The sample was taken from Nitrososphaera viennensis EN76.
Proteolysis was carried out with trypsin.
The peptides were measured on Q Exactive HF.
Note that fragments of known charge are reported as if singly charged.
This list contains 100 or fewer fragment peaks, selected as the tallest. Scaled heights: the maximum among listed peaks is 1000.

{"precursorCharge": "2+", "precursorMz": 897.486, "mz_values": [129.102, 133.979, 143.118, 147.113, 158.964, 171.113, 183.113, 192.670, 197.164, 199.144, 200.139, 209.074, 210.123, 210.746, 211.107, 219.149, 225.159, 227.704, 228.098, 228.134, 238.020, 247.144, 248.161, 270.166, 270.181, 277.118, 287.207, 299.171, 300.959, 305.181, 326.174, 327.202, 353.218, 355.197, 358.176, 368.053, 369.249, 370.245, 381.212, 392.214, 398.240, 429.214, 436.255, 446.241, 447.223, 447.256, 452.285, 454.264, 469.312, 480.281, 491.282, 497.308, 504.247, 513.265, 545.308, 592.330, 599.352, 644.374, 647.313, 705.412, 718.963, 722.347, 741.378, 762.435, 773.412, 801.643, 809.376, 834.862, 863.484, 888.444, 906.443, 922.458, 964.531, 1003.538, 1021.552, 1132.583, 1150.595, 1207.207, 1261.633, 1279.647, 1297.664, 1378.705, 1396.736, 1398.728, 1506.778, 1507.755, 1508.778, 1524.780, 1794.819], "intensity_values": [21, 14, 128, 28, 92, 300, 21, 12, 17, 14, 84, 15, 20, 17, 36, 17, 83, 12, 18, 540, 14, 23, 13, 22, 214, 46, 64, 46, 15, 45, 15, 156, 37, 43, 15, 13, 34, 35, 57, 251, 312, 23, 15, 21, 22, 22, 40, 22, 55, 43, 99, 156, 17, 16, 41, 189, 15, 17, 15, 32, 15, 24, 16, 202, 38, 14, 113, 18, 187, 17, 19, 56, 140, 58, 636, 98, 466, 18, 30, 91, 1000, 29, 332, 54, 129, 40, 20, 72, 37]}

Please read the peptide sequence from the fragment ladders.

Precursor m/z = 897.486, charge = 2+, neutral mass = 1792.957 Da.

y series | from C-terminus | start H2O + H+ (19.018):
y1 147.113: +128.095 = K
y2 248.161: +101.048 = T
y3 305.181: +57.020 = G
y4 392.214: +87.033 = S
y5 491.282: +99.068 = V
y6 592.330: +101.048 = T
y7 705.412: +113.082 = L/I
y8 762.435: +57.023 = G
y9 863.484: +101.049 = T
y10 964.531: +101.047 = T
y11 1021.552: +57.021 = G
y12 1150.595: +129.043 = E
y13 1297.664: +147.069 = F
y14 1396.736: +99.072 = V
y15 1524.780: +128.044 = Q
Difference between MH+ and the last y ion: 269.18 = possibly L/I + R

b series, N-terminal residue first, counted from a proton (1.007):
b2 171.113: +170.106 = possibly A + V, or G + L/I
b3 270.181: +99.068 = V
b4 398.240: +128.059 = Q
b5 497.308: +99.068 = V
b6 644.374: +147.066 = F
b7 773.412: +129.038 = E

Partial sequence: [170.106 Da]VQVFEGTTGLTVSGTK. L stands for leucine or isoleucine, which have the same mass.

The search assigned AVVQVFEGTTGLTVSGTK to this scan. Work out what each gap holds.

Gap 170.106 -> AV (170.106)
The peptide's calculated mass is 1792.957 Da.

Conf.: firm
Peak annotations:
y1: 147.113
y2: 248.161
y3: 305.181
y4: 392.214
y5: 491.282
y6: 592.330
y7: 705.412
y8: 762.435
y9: 863.484
y10: 964.531
y11: 1021.552
y12: 1150.595
y13: 1297.664
y14: 1396.736
y15: 1524.780
b2: 171.113
b3: 270.181
b4: 398.240
b5: 497.308
b6: 644.374
b7: 773.412
y1-H2O: 129.102
y11-H2O: 1003.538
y12-H2O: 1132.583
y13-H2O: 1279.647
y15-H2O: 1506.778
y15-NH3: 1507.755
b4-NH3: 381.212
b5-NH3: 480.281
a2: 143.118
a4: 370.245
a5: 469.312
internal VV: 199.144
internal VQ-CO: 200.139
internal VF-CO: 219.149
internal VQ: 228.134
internal VF: 247.144
internal FE: 277.118
internal VVQ: 327.202
internal QVFE: 504.247